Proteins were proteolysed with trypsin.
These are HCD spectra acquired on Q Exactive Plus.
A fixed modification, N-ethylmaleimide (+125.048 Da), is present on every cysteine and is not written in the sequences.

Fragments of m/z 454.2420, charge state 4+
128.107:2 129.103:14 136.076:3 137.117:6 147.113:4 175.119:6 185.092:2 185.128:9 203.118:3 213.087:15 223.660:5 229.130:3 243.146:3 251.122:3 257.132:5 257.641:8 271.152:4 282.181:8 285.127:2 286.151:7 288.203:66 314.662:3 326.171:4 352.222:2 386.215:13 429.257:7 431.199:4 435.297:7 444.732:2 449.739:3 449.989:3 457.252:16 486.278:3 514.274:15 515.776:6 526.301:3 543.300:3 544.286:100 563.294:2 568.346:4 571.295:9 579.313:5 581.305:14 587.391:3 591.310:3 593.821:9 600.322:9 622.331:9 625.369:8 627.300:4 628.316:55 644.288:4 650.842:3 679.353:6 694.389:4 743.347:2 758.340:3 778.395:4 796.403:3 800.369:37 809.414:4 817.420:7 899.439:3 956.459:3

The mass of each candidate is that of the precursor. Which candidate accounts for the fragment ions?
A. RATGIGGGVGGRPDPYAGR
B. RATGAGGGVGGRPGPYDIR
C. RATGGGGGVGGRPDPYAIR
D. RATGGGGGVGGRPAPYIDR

B - RATGAGGGVGGRPGPYDIR. Matched b and y ions per candidate: 3 for A, 18 for B, 3 for C and 2 for D.

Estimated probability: 0.99
Fragment assignments:
175.12 → y1
288.20 → y2
817.42 → y7
515.78 → y9++
544.29 → y10++
593.82 → y11++
622.33 → y12++
650.84 → y13++
679.35 → y14++
386.22 → b4
457.25 → b5
229.13 → b5++
514.27 → b6
257.64 → b6++
571.30 → b7
286.15 → b7++
628.32 → b8
314.66 → b8++
429.26 → a5
486.28 → a6
543.30 → a7
600.32 → a8
449.74 → parent-H2O++++
449.99 → parent-NH3++++
271.15 → int(GGR)
136.08 → imm Y